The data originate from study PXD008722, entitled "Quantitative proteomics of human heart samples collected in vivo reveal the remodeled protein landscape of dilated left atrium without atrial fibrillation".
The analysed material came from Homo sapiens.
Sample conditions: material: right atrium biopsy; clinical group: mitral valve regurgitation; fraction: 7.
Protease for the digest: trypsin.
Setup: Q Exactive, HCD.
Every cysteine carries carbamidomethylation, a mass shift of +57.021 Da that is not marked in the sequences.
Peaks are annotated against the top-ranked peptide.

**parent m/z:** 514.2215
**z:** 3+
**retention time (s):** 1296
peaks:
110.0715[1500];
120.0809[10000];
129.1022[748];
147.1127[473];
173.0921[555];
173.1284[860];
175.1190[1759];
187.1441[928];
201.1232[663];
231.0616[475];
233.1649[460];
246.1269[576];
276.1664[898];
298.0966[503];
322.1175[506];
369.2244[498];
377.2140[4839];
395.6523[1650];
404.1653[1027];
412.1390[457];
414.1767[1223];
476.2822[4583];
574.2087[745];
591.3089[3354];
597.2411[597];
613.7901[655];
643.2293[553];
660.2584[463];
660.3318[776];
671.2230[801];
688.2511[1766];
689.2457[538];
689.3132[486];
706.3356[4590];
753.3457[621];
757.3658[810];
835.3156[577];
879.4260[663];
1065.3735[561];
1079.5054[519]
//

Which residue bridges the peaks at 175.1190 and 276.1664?
The separation is 101.0474, consistent with threonine (T) at residue mass 101.0477.

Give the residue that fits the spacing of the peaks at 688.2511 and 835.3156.
The difference is 147.0645, which corresponds to phenylalanine (F), residue mass 147.0684.

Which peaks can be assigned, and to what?
175.1190  y1 +R
276.1664  y2 +T
377.2140  y3 +T
476.2822  y4 +V
591.3089  y5 +D
706.3356  y6 +N[Deamidated]
414.1767  b3 +FEH
574.2087  b4 +C
688.2511  b5 +N
835.3156  b6 +F
1065.3735  b8 +N[Deamidated]D
689.3132  y6-NH3
671.2230  b5-NH3
660.2584  a5
173.1284  int VT-CO
201.1232  int VT
231.0616  int N[Deamidated]D
298.0966  int HC
412.1390  int HCN
110.0715  Imm-H
120.0809  Imm-F

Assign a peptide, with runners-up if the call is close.
FEHCNFN[Deamidated]DVTTR
Confidence: secure, 99%

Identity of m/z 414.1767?
The peak at m/z 414.1767 comes from b3, that is, the first 3 residues (FEH), charge 1+.